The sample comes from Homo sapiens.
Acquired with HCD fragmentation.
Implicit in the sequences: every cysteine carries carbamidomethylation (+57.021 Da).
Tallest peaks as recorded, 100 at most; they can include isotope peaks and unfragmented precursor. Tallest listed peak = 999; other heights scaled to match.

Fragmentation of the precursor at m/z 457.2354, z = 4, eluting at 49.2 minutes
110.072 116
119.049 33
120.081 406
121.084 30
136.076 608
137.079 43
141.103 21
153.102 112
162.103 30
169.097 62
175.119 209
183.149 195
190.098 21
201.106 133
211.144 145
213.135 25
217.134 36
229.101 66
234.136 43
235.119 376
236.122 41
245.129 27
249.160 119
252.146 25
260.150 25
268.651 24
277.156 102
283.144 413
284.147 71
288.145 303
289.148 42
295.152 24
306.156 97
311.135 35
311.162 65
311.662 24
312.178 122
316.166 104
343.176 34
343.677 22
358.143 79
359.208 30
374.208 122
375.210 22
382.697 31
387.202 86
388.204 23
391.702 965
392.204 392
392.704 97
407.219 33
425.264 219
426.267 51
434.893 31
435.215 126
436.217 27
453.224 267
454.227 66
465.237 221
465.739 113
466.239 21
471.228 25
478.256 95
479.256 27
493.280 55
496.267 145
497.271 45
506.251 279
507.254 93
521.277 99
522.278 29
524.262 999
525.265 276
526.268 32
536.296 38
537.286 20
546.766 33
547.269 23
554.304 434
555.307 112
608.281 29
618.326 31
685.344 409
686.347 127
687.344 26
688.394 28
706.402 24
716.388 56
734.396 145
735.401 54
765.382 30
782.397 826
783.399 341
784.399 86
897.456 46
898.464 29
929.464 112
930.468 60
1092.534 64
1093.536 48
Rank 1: HPAFAPLYFPMELHR - 0.99
Modifications: none | Elemental formula: C88H124N22O19S | Calculated monoisotopic mass: 1824.9134 Da | Matched intensity: 91% | Bond coverage: 13 of 14 | Protein match: Heme oxygenase 2 (HMOX2, P30519) | Species: Homo sapiens
Fragment annotation:
- Imm-H, 110.072
- Imm-F, 120.081
- Imm-F iso1, 121.084
- Imm-Y, 136.076
- Imm-Y iso1, 137.079
- internal-PA-CO, 141.103
- internal-PA, 169.097
- y1, 175.119
- internal-PL-CO, 183.149
- internal-PM-CO, 201.106
- internal-PL, 211.144
- y3(2+), 213.135
- internal-FP-CO, 217.134
- internal-PM, 229.101
- b2, 235.119
- b2 iso1, 236.122
- internal-FP, 245.129
- internal-LY-CO, 249.160
- y4-H2O(2+), 268.651
- internal-LY, 277.156
- b3-H2O, 288.145
- b3-H2O iso1, 289.148
- y2-NH3, 295.152
- b3, 306.156
- b6(2+), 311.162
- b6(2+) iso1, 311.662
- y2, 312.178
- internal-PAF, 316.166
- y5(2+), 343.176
- y5(2+) iso1, 343.677
- internal-PME, 358.143
- internal-PLY, 374.208
- internal-PLY iso1, 375.210
- y6-H2O(2+), 382.697
- internal-PAFA, 387.202
- internal-PAFA iso1, 388.204
- y6(2+), 391.702
- y6(2+) iso1, 392.204
- y6(2+) iso2, 392.704
- y3, 425.264
- y3 iso1, 426.267
- y10(3+), 434.893
- b4-H2O, 435.215
- b4-H2O iso1, 436.217
- b4, 453.224
- b4 iso1, 454.227
- y7(2+), 465.237
- y7(2+) iso1, 465.739
- y7(2+) iso2, 466.239
- internal-PMEL, 471.228
- a5, 496.267
- a5 iso1, 497.271
- b5-H2O, 506.251
- b5-H2O iso1, 507.254
- internal-PLYF, 521.277
- internal-PLYF iso1, 522.278
- b5, 524.262
- b5 iso1, 525.265
- b5 iso2, 526.268
- y4-H2O, 536.296
- y8(2+), 546.766
- y8(2+) iso1, 547.269
- y4, 554.304
- y4 iso1, 555.307
- internal-PLYFP, 618.326
- y5, 685.344
- y5 iso1, 686.347
- y5 iso2, 687.344
- a7, 706.402
- b7-H2O, 716.388
- b7, 734.396
- b7 iso1, 735.401
- y6, 782.397
- y6 iso1, 783.399
- y6 iso2, 784.399
- b8, 897.456
- b8 iso1, 898.464
- y7, 929.464
- y7 iso1, 930.468
- y8, 1092.534
- y8 iso1, 1093.536